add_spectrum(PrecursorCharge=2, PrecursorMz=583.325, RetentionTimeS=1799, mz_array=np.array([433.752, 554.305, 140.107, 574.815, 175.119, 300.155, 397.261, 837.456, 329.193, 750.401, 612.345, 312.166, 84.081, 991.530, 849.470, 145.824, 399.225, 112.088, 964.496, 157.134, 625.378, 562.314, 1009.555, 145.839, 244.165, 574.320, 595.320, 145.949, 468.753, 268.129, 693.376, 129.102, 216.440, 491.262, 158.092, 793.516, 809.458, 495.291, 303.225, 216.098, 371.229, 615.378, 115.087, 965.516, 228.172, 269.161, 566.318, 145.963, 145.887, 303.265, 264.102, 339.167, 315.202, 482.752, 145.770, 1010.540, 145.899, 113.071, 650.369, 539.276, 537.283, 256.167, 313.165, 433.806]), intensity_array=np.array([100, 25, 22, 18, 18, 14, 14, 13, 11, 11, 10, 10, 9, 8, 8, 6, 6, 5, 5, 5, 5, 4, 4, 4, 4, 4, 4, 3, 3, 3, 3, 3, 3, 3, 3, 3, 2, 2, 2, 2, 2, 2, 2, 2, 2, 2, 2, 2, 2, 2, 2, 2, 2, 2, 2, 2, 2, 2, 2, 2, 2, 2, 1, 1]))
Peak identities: 112.088 R-NH3 immonium | 157.134 a1 | 158.092 y1-NH3 | 175.119 y1 | 300.155 b2 | 312.166 y3-NH3 | 329.193 y3 | 371.229 a3 | 399.225 b3 | 433.752 y8++ | 482.752 y9-NH3++ | 491.262 y9++ | 537.283 y5-NH3 | 554.305 y5 | 574.320 precursor-H2O++ | 574.815 precursor-NH3++ | 595.320 b5-NH3 | 612.345 b5 | 693.376 y6-NH3 | 750.401 y7-NH3 | 809.458 a7 | 837.456 b7 | 849.470 y8-NH3 | 964.496 y9-NH3 | 991.530 b9
Best candidate: K[Propionyl]DVGRPQPGR
Estimated confidence: fairly confident, 90%
Mods: propionylation on K1
Elemental formula: C49H84N18O15
Backbone bonds with an ion: 6 of 9
Protein match: Transgelin-2 (TAGLN2, P37802)
Position in protein: 40-49
Organism: Homo sapiens
Neutral mass: 1164.635 Da
Stretches of unproven order: G4-R5, P6-Q7, P8-G9

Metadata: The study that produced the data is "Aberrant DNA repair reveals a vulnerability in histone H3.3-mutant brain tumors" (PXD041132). Sample from Homo sapiens. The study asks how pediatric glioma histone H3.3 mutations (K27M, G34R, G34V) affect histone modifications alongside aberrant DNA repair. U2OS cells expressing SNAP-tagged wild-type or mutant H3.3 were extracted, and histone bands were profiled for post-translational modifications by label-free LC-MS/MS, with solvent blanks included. Recorded for this sample: strain: U2OS; material: cells (histone gel bands from total extract). The digesting enzyme was trypsin. Mass spectrometer: Q Exactive HF. Fragmentation method: HCD.